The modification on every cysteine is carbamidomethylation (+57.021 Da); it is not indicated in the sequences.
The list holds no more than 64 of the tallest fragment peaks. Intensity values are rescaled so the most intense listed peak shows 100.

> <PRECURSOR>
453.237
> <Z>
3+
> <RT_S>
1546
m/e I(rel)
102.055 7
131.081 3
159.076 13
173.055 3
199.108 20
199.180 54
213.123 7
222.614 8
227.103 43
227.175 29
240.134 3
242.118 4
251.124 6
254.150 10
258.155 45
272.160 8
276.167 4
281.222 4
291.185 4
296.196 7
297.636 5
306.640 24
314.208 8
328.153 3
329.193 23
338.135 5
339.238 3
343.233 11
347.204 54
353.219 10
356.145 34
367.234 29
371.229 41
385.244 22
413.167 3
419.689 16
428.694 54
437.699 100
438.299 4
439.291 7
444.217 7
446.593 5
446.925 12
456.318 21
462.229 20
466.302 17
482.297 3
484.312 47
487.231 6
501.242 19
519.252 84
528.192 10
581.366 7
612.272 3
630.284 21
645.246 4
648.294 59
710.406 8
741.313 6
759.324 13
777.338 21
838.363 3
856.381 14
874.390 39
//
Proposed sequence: LLSAVPEEGDATR - 99%
Modifications: none
Calculated monoisotopic mass: 1356.6885 Da
Backbone bonds with an ion: 10 of 12
Observed mass: 1356.689 Da
Residues the ladder does not order: T12-R13
Peak annotations: 276.167 = y2 +TR, 347.204 = y3 +A, 462.229 = y4 +D, 519.252 = y5 +G, 648.294 = y6 +E, 777.338 = y7 +E, 874.390 = y8 +P, 437.699 = y8^2+, 487.231 = y9^2+ +V, 227.175 = b2 +LL, 314.208 = b3 +S, 385.244 = b4 +A, 484.312 = b5 +V, 581.366 = b6 +P, 710.406 = b7 +E, 258.155 = y2-H2O, 329.193 = y3-H2O, 444.217 = y4-H2O, 222.614 = y4-H2O^2+, 501.242 = y5-H2O, 251.124 = y5-H2O^2+, 630.284 = y6-H2O, 759.324 = y7-H2O, 856.381 = y8-H2O, 428.694 = y8-H2O^2+, 296.196 = b3-H2O, 367.234 = b4-H2O, 466.302 = b5-H2O, 199.180 = a2, 456.318 = a5, 131.081 = internal-SA-CO, 159.076 = internal-SA, 173.055 = internal-GD, 199.108 = internal-PE-CO, 227.103 = internal-PE, 254.150 = internal-LSA-H2O, 272.160 = internal-LSA, 338.135 = internal-PEE-H2O, 356.145 = internal-PEE, 371.229 = internal-LSAV, 413.167 = internal-PEEG, 528.192 = internal-PEEGD, 102.055 = imm. E

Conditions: Sample conditions: run type: standard. The method of fragmentation was HCD. Source: synthetic peptides.